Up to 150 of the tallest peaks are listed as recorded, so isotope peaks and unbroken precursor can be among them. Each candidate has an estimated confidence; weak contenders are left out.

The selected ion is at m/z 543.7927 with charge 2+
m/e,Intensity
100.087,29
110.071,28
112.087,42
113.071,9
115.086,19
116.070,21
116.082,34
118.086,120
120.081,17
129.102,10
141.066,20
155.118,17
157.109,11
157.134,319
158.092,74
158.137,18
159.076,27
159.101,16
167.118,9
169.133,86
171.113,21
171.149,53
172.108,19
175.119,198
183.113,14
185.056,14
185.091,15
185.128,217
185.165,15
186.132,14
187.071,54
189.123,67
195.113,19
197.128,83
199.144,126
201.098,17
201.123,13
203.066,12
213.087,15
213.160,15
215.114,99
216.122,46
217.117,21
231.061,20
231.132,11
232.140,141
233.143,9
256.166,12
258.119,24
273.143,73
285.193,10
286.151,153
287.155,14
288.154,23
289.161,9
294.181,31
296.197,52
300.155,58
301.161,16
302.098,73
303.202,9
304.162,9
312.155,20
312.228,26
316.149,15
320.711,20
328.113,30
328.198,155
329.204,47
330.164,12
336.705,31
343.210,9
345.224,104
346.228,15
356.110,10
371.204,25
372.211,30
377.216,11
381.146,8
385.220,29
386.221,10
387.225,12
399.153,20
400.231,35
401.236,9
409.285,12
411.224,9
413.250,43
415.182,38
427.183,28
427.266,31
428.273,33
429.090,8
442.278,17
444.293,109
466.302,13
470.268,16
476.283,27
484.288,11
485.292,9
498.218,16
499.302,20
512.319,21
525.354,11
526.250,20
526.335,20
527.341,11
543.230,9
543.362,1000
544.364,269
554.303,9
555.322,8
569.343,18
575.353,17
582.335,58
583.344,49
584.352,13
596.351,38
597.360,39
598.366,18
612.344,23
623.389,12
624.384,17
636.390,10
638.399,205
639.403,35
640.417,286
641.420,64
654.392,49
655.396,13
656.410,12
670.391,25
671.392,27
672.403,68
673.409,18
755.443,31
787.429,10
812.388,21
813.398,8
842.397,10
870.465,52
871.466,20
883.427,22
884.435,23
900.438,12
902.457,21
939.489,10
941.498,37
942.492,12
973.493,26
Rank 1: ALDDDLLPGR at M+2
Reliability: 0.55
Runners-up: ALDDDLPLGR at M+2 - 0.10
The peaks leave doubt about the order of one residue pair.
Observed mass: 1085.571 Da (M+2 peak)
Peak annotations for the first candidate:
ion	m/z
immonium R-NH3	112.087
y1-H2O	157.109
a2	157.134
y1-NH3	158.092
a2+i	158.137
b2-H2O	167.118
y1	175.119
b2	185.128
b2+i	186.132
y2-NH3	215.114
y2	232.140
y2+i	233.143
b3	300.155
b3+i	301.161
b4	415.182
y4	442.278
y6	670.391
y6+i	671.392
y8	900.438

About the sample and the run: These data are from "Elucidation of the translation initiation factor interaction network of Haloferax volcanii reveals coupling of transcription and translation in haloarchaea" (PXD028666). Taxon: Haloferax volcanii. Sample conditions: material: cytoplasmic extract, nickel affinity eluate; extract: His6-tag co-affinity isolation, tryptic digest. The digestion used trypsin. MS2 spectra: HCD, acquired on LTQ Orbitrap Velos.